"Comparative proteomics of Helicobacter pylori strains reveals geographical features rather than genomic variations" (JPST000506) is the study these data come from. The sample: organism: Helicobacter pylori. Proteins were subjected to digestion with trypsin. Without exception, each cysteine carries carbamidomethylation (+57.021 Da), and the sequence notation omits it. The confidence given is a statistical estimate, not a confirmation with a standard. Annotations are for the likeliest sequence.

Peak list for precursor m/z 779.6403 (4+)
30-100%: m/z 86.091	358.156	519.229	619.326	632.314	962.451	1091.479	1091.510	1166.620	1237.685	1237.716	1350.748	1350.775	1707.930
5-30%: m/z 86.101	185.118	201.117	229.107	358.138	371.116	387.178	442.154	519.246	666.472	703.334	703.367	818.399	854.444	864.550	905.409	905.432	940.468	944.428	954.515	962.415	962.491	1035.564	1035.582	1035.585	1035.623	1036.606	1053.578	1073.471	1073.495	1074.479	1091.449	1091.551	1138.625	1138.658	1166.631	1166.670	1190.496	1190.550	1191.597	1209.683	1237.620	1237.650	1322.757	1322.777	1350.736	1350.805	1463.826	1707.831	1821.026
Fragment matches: y(4) = 519.246, b(6) = 666.472, y(6) = 703.367, y(7) = 818.399, y(8) = 905.432
Peptide: ALLVLRM[+15.9949]DGDVAILEDIVEESDALNEEK (0.60)
Observed mass: 3114.532 Da